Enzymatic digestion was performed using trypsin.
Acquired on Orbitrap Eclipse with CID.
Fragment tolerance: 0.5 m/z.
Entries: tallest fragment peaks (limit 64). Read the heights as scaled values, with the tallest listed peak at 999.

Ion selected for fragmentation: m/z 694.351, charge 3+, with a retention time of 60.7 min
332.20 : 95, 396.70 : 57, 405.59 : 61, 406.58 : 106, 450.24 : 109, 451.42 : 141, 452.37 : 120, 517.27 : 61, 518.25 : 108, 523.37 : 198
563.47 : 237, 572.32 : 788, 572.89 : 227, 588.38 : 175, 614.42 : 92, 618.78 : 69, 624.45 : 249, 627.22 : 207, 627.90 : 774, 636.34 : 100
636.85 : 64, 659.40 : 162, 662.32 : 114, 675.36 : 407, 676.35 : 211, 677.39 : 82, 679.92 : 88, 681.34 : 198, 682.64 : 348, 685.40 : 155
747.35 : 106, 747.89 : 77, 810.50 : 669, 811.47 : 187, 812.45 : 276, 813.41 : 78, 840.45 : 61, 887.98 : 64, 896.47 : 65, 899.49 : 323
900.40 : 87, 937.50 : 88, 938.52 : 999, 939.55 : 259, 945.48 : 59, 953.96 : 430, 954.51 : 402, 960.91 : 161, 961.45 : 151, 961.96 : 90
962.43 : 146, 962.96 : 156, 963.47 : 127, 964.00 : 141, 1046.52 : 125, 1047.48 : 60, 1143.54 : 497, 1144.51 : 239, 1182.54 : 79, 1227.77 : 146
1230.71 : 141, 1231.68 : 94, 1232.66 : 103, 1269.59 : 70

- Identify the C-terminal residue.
  Arginine, written R.

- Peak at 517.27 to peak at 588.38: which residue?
  The gap amounts to 71.11; the matching residue is alanine (A) at residue mass 71.04.

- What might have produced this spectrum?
  [TMTpro]-FATGEQPFSHSANIDR 99%

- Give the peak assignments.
  y8++ (450.24), y4 (517.27), b2 (523.37), y10-H2O++ (563.47), y10++ (572.32), y5 (588.38), b3 (624.45), y11++ (636.34), y6 (675.36), y6 isotope (676.35), b4 (681.34), b11++ (747.35), b5 (810.50), b5 isotope (811.47), y7 (812.45), y7 isotope (813.41), b14++ (896.47), y8 (899.49), y8 isotope (900.40), b6 (938.52), b6 isotope (939.55), b15++ (953.96), y9 (1046.52), y9 isotope (1047.48), y10 (1143.54), y10 isotope (1144.51), b8 (1182.54), b9 (1269.59)

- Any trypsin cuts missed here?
  None were missed.

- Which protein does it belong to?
  Putative ATPase (KY5_1602, A0A291Q4D4), residues 45 to 60.

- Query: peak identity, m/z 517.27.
  m/z 517.27 is due to y4, that is, the last 4 residues (NIDR), charge 1+.